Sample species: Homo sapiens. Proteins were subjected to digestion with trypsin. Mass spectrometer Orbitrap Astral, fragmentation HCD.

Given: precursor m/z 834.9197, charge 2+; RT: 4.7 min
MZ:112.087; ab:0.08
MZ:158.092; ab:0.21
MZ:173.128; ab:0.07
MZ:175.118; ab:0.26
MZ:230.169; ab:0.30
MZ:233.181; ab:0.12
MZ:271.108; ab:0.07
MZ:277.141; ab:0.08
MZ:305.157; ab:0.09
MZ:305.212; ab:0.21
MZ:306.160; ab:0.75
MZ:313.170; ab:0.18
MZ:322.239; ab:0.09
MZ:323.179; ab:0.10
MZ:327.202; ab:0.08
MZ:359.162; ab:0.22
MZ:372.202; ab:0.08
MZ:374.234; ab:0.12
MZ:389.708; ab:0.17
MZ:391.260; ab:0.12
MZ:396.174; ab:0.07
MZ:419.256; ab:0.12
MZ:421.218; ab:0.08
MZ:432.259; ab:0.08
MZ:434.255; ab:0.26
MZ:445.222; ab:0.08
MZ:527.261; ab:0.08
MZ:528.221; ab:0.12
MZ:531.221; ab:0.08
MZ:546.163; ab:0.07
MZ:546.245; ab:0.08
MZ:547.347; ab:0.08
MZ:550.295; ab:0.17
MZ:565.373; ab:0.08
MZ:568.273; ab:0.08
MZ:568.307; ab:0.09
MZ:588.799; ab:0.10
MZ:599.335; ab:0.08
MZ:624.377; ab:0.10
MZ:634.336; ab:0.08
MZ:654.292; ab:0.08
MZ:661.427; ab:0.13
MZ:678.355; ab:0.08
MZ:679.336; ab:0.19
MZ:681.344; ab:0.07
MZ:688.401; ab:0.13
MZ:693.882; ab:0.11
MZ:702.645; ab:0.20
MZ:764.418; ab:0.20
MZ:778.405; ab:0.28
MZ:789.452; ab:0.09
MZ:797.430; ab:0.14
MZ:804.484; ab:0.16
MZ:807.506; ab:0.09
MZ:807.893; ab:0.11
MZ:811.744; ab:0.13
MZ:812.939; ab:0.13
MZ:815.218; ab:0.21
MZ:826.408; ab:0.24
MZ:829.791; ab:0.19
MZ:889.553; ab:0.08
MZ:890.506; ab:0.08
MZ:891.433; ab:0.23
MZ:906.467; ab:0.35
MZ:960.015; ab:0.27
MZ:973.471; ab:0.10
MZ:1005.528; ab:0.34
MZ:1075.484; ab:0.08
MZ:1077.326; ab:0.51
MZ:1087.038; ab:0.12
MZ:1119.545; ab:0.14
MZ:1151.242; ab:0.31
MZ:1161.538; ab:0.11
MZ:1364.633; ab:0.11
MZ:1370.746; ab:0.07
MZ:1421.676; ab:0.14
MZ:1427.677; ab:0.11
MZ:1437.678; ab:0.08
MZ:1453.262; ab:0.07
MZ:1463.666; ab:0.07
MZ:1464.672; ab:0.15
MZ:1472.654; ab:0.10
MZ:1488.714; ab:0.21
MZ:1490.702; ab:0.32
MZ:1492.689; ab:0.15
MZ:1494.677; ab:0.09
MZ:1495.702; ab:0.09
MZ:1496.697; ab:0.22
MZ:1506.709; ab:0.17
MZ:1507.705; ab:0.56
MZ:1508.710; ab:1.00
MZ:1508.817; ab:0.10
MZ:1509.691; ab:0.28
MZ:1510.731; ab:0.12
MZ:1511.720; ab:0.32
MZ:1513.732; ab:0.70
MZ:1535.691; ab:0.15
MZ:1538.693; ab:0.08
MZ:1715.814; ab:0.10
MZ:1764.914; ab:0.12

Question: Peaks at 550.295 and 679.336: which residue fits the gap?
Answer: The gap comes to 129.041. The residue that fits is glutamate (E), residue mass 129.043.

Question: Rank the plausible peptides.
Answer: (tmtpro)-NMEVQVTQEMR
Estimated probability: 99%

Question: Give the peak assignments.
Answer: 175.118 y1 +R | 306.160 y2 +M | 891.433 y7 | 1119.545 y9 +EV | 419.256 b1 +(tmtpro)-N | 550.295 b2 +M | 679.336 b3 +E | 778.405 b4 +V | 906.467 b5 +Q | 1005.528 b6 +V | 158.092 y1-NH3 | 973.471 y8-NH3 | 391.260 a1 | 826.408 p-NH3++ | 327.202 int. VQV | 112.087 imm. R-NH3 | 305.212 tag ion

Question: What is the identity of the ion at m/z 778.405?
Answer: The m/z 778.405 peak is b4, meaning the first 4 residues (NMEV), charge 1+.

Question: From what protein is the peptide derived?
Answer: C-Jun-amino-terminal kinase-interacting protein 3 (MAPK8IP3, Q9UPT6), residues 316 to 326.

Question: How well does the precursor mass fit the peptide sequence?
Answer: Expected m/z 834.9221; deviation -2.8 ppm.

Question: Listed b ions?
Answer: b1, b2, b3, b4, b5 and b6.